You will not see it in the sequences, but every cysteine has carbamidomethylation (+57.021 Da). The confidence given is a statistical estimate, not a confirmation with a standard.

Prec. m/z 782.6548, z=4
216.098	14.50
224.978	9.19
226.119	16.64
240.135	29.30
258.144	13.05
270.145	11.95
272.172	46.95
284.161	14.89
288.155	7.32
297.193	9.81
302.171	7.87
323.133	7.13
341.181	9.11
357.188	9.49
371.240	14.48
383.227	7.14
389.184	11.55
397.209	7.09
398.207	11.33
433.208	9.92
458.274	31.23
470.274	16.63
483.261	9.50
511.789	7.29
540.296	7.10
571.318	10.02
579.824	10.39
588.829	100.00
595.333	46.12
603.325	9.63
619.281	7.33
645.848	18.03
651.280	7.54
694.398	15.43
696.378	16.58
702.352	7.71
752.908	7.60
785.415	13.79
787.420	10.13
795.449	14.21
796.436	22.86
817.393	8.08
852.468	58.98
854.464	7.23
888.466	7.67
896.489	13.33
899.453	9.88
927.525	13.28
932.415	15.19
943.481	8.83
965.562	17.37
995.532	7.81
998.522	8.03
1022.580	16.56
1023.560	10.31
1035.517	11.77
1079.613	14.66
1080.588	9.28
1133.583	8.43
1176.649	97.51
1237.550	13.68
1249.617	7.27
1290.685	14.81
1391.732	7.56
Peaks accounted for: y2 +PR at 272.17 | y3 +V at 371.24 | y4 +S at 458.27 | y5 +H at 595.33 | y6 +V at 694.40 | y7 +T at 795.45 | y8 +G at 852.47 | y9 +L at 965.56 | y10 +G at 1022.58 | y10^2 at 511.79 | y11 +G at 1079.61 | y11^2 at 540.30 | y12 +P at 1176.65 | y12^2 at 588.83 | y13 +N at 1290.69 | y13^2 at 645.85 | y14 +T at 1391.73 | y14^2 at 696.38 | y15^2 +L at 752.91 | y16^2 +S at 796.44 | y18^2 +TV at 896.49 | b3 +NNK at 357.19 | b4 +L at 470.27 | b5 +T at 571.32 | b6 +M at 702.35 | b7 +D at 817.39 | b8 +D at 932.42 | b11 +FTG at 1237.55 | b11^2 at 619.28 | y12-H2O^2 at 579.82 | y16-H2O^2 at 787.42 | int(TN) at 216.10 | int(TGV-H2O) at 240.14 | int(TGV) at 258.14 | int(TVS-H2O) at 270.15 | int(SVP) at 284.16 | int(TVS) at 288.16 | int(SLT) at 302.17
Top candidate: NNKLTMDDFTGVTVSLTNPGGLGTVHSVPR [99%]
Theoretical neutral mass: 3126.5768 Da | Explained intensity: 76% | Bond coverage: 23 of 29 | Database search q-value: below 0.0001 | From protein: Multifunctional oxoglutarate decarboxylase/oxoglutarate dehydrogenase thiamine pyrophosphate-binding subunit/dihydrolipoyllysine-residue succinyltransferase subunit (OGH68_24680, A0ABY6IBF5) | Location: 282-311 | Taxon: Streptomyces peucetius | Order not shown by the fragments: N1-K3, F9-G11, T13-V14, P29-R30

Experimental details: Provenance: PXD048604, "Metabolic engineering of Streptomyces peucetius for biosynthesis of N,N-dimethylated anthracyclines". Sample origin: Streptomyces peucetius subsp. caesius. Cleaved with trypsin. Instrument: Q Exactive HF (fragmentation by HCD).